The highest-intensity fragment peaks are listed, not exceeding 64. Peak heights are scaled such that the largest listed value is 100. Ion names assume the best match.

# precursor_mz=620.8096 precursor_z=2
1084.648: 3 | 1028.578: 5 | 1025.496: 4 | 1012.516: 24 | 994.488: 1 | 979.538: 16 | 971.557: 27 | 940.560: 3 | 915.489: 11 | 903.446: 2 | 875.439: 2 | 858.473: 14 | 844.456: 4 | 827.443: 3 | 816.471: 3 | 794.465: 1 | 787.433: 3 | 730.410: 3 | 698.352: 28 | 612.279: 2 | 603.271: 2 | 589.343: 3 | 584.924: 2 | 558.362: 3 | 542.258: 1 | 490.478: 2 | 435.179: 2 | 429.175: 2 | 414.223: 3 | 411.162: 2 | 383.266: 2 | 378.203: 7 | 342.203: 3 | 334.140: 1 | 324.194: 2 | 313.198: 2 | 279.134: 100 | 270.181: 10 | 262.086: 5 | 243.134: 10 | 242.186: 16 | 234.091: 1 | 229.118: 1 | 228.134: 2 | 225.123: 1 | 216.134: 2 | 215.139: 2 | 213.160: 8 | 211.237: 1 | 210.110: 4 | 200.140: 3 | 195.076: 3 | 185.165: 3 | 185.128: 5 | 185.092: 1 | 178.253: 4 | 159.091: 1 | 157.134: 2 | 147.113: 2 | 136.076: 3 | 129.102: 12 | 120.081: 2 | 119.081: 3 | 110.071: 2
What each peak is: [(313.198, "y3 +ASK[Label:13C(6)15N(2)]"), (589.343, "y5 +YL"), (816.471, "y7 +NI"), (979.538, "y8 +Y"), (262.086, "b2 +TC[Carbamidomethyl]"), (234.091, "a2"), (136.076, "Y immonium")]
Putative peptide: TC[Carbamidomethyl]YNIYLASK[Label:13C(6)15N(2)] (0.50)
Observed mass: 1239.605 Da

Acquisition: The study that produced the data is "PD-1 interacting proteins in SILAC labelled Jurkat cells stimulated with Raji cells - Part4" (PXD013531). Sample: Homo sapiens. Conditions of this sample: strain: Jurkat T cells with heavy-labelled Raji B cells; material: PD-1-OST affinity-purified complexes from cell lysate; extract: Strep-Tactin affinity purification. Enzyme used for proteolysis: trypsin. Spectra were acquired on Orbitrap Fusion Lumos. Fragment peaks have been charge-reduced to 1+ wherever their charge could be determined.